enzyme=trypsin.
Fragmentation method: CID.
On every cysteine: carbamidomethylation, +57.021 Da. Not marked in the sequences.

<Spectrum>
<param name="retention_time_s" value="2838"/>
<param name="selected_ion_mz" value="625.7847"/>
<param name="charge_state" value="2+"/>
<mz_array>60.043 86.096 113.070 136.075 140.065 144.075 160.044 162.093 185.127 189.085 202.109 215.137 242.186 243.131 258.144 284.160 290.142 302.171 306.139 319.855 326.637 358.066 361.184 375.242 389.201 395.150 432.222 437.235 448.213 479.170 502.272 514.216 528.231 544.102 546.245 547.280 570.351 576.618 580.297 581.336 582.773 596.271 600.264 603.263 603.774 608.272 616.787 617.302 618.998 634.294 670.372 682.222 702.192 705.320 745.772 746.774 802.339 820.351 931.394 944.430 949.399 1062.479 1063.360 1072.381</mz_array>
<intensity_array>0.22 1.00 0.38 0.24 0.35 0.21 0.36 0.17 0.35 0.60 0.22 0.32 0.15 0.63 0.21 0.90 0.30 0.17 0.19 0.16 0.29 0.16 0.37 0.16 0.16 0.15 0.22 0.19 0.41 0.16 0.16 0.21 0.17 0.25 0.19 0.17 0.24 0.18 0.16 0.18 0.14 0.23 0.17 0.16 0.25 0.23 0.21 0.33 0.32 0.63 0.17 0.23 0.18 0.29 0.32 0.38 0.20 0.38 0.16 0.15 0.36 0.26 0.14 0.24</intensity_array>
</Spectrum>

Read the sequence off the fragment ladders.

Precursor m/z 625.7847, charge 2+, neutral mass 1249.555 Da.

Start at 19.018 (water plus a proton) and follow the y series from the C-terminus:
y2 290.142: +271.124 = a gap (could be D + R, in either order)
y3 361.184: +71.042 = A
y4 448.213: +87.029 = S
y5 634.294: +186.081 = W
y6 705.320: +71.026 = A
y7 820.351: +115.031 = D
y8 949.399: +129.048 = E
y9 1062.479: +113.080 = L/I
From the last y ion to the intact peptide (MH+): 188.08 = a gap (could be S + T, in either order)

For the b series, read from the N-terminus and start from a proton (1.007):
b2 189.085: +188.078 = a gap (could be G + M, or S + T, in either order)
b3 302.171: +113.086 = L/I
b5 546.245: +244.074 = a gap (could be D + E, or M(+15.99) + P, in either order)

Putting the steps together: <188.078>LEDAWSA<271.124>. This is not a full sequence. I and L are not distinguished.

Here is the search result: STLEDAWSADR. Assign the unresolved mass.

ST accounts for the 188.078 gap (calc. 188.080).
DR accounts for the 271.124 gap (calc. 271.128).
Whole peptide: calculated 1249.557 Da, measured 1249.555.

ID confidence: 0.99
Fragment ions:
mz,ion
60.043,a1
86.096,imm L/I
189.085,b2
284.160,b3-H2O
290.142,y2
302.171,b3
361.184,y3
448.213,y4
528.231,b5-H2O
546.245,b5
616.787,prec-H2O²⁺
634.294,y5
705.320,y6
802.339,y7-H2O
820.351,y7
931.394,y8-H2O
949.399,y8
1062.479,y9